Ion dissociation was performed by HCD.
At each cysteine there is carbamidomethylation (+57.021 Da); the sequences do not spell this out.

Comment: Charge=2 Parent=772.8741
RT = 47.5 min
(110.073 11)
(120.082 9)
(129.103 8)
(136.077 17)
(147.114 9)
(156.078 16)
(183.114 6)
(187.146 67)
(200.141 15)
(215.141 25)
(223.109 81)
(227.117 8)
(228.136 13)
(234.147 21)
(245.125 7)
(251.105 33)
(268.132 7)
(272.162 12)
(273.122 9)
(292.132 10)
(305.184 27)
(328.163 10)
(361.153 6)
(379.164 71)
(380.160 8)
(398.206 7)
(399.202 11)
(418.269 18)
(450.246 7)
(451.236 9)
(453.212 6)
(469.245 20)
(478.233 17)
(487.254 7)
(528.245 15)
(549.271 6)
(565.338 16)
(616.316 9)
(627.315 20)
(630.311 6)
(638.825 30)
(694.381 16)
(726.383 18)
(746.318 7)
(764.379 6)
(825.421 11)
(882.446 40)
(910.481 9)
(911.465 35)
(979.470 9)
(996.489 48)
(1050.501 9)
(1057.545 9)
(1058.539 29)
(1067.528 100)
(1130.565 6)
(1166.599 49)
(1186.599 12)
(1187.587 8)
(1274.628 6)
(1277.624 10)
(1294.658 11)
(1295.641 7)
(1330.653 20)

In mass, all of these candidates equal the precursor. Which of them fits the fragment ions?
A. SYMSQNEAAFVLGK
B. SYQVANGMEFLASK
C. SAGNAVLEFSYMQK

Answer: B
Tally of matched b and y ions: 3 for A, 16 for B and 1 for C.

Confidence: 99%
Assignments: y1 +K (147.114), y2 +S (234.147), y3 +A (305.184), y4 +L (418.269), y5 +F (565.338), y6 +E (694.381), y7 +M (825.421), y8 +G (882.446), y9 +N (996.489), y10 +A (1067.528), y11 +V (1166.599), y12 +Q (1294.658), b2 +SY (251.105), b3 +Q (379.164), b4 +V (478.233), b5 +A (549.271), y1-H2O (129.103), y9-NH3 (979.470), y10-NH3 (1050.501), y12-NH3 (1277.624), y12-H2O 2+ (638.825), b3-H2O (361.153), a2 (223.109), QV-CO internal (200.141), QV internal (228.136), YQ internal (292.132), imm. F (120.082), imm. Y (136.077)
Further peaks fit a co-eluting peptide: TLGSGAFGQVVEATAH (2+, m/z 772.89): y1 (156.078), b2 (215.141), y2 (227.117), b3 (272.162), y3 (328.163), y4 (399.202), b6 (487.254), y5 (528.245), y6 (627.315), y7 (726.383), y9 (911.465), y10 (1058.539), y12 (1186.599), y14 (1330.653)